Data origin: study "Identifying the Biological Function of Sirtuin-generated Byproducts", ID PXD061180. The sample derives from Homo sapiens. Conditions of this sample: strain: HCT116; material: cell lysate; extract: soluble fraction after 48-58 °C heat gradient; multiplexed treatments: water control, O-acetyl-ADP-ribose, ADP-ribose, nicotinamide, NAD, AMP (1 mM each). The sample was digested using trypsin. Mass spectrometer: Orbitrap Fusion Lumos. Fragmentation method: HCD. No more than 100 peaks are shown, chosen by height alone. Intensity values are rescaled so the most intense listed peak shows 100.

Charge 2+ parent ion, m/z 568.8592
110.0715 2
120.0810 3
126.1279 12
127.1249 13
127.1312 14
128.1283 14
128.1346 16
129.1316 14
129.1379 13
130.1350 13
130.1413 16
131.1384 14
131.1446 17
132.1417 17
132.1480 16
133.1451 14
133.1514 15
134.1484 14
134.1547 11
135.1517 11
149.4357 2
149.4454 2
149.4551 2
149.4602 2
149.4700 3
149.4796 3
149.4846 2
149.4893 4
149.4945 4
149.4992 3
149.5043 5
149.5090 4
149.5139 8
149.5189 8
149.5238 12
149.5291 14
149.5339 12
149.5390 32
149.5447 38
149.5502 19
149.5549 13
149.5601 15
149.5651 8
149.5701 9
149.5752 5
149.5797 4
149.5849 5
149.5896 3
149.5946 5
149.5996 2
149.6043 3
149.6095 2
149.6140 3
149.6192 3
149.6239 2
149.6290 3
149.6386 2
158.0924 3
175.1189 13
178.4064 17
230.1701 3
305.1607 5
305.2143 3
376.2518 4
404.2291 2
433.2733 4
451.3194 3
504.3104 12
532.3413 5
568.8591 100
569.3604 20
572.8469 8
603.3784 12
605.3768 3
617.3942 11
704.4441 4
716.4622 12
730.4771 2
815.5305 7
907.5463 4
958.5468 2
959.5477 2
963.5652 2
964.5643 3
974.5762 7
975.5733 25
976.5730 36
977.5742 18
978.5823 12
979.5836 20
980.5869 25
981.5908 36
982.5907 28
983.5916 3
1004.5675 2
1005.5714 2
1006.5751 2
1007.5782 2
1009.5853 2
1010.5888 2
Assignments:
175.1189	y1 +R
605.3768	y5
704.4441	y6 +V
433.2733	b1 +(tmtpro)-Q
532.3413	b2 +V
603.3784	b3 +A
716.4622	b4 +I
815.5305	b5 +V
158.0924	y1-NH3
305.1607	y2-NH3
404.2291	y3-NH3
568.8591	parent++
120.0810	immonium F
305.2143	tag ion
126.1279	reporter ion
127.1249	reporter ion
127.1312	reporter ion
128.1283	reporter ion
128.1346	reporter ion
129.1316	reporter ion
129.1379	reporter ion
130.1350	reporter ion
130.1413	reporter ion
131.1384	reporter ion
131.1446	reporter ion
132.1417	reporter ion
132.1480	reporter ion
133.1451	reporter ion
133.1514	reporter ion
134.1484	reporter ion
134.1547	reporter ion
135.1517	reporter ion
569.3604	parent++ isotope
Peptide: (tmtpro)-QVAIVFR, 90%
Chemical formula: C47[13C]7H90N12[15N]2O12 | Explained intensity: 44% | Bond coverage: 6 of 6 | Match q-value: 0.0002 | Neutral mass: 1135.704 Da